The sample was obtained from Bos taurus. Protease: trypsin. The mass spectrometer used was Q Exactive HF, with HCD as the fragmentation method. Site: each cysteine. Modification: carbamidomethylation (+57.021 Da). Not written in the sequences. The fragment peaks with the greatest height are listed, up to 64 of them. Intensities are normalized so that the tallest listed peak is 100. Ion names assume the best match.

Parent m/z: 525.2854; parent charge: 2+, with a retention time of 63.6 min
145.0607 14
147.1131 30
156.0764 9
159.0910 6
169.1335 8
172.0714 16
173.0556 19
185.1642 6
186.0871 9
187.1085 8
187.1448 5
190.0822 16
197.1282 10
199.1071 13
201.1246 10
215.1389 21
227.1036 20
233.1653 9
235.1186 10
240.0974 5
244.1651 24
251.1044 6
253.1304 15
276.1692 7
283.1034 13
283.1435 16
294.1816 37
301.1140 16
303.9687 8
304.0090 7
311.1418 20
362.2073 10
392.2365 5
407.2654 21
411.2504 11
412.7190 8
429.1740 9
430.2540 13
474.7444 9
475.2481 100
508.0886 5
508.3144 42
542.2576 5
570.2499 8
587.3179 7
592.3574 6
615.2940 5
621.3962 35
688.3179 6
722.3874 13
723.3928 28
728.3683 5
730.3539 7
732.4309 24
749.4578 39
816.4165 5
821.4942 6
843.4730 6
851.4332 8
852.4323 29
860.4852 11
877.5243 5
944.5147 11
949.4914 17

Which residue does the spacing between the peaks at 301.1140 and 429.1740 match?
The match is glutamine (Q): gap 128.0600, residue mass 128.0586.

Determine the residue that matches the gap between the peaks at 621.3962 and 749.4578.
The gap comes to 128.0616. The residue that fits is glutamine (Q), residue mass 128.0586.

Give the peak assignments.
145.0607 -> a_2; 147.1131 -> y_1; 173.0556 -> b_2; 276.1692 -> y_2-H2O; 283.1034 -> b_3-H2O; 294.1816 -> y_2; 301.1140 -> b_3; 362.2073 -> int(TLF); 407.2654 -> y_3; 429.1740 -> b_4; 430.2540 -> y_7-H2O 2+; 508.3144 -> y_4; 542.2576 -> b_5; 621.3962 -> y_5; 732.4309 -> y_6-NH3; 749.4578 -> y_6; 860.4852 -> y_7-NH3

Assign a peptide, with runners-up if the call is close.
DGQQLTLFK (confident)